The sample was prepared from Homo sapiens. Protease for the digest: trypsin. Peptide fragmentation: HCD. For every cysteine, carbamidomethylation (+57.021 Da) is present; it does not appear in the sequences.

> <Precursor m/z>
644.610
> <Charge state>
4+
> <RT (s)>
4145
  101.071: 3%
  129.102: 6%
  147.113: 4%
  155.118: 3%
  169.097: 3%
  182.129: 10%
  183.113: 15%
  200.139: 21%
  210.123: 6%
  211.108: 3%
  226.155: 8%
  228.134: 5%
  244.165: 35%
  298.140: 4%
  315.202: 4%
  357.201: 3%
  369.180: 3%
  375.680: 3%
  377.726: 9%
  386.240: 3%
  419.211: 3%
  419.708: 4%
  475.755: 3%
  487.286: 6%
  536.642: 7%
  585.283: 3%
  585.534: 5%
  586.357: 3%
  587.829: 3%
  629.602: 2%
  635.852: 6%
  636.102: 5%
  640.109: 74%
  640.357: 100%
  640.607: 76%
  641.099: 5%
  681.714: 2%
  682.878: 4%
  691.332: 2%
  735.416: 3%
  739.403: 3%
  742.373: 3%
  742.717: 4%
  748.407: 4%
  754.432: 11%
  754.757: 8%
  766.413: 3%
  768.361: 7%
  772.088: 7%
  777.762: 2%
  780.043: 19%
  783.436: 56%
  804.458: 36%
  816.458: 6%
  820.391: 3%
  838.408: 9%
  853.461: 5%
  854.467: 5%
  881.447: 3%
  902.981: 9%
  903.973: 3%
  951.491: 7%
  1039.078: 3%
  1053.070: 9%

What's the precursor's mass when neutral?
Neutral mass: 2574.411 Da; formula: (m/z − 1.00728) × 4.

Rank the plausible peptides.
1. QVSGPERTIPITREEKPAVTAAPK, 0.99

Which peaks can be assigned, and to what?
a1 at 101.071; y1-H2O at 129.102; y1 at 147.113; int. PA at 169.097; a2 at 200.139; b2-H2O at 210.123; b2-NH3 at 211.108; y2-H2O at 226.155; b2 at 228.134; y2 at 244.165; b3-NH3 at 298.140; y3 at 315.202; b7-NH3(2+) at 369.180; y8(2+) at 377.726; y4 at 386.240; b8-H2O(2+) at 419.211; b8-NH3(2+) at 419.708; b9-H2O(2+) at 475.755; y5 at 487.286; y15(3+) at 536.642; y6 at 586.357; y22(4+) at 587.829; precursor-H2O(4+) at 640.109; b12(2+) at 640.357; y20(3+) at 735.416; y22(3+) at 783.436; y15(2+) at 804.458; y23(3+) at 816.458; b8-NH3 at 838.408; b16-NH3(2+) at 902.981; b9-NH3 at 951.491